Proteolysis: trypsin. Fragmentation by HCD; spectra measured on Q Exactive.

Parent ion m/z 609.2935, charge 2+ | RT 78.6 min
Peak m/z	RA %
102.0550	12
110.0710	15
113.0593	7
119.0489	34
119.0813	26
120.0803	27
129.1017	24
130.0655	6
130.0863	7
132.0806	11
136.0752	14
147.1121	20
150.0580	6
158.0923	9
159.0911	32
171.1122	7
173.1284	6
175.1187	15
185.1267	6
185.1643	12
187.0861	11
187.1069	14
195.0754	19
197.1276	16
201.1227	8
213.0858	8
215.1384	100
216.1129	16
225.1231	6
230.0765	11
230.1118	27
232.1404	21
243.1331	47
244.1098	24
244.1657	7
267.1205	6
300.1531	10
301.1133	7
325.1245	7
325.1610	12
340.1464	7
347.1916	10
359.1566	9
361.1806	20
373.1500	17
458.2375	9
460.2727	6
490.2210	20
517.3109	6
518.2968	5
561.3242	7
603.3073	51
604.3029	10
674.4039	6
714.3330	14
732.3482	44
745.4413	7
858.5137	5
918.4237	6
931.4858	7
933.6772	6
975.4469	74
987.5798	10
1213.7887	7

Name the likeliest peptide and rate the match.
LEGWELEEGR [0.99]

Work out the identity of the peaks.
imm. E	102.06
y1-NH3	158.09
imm. W	159.09
y1	175.12
a2	215.14
b2-H2O	225.12
y2	232.14
b2	243.13
b3	300.15
y3	361.18
int EGW	373.15
y4	490.22
y5	603.31
y6-H2O	714.33
y6	732.35
y7	918.42
y8	975.45

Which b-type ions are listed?
b2 and b3.

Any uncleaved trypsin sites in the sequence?
No missed cleavages.

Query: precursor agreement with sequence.
m/z calculated: 609.2935. Resulting error: 0.0 ppm.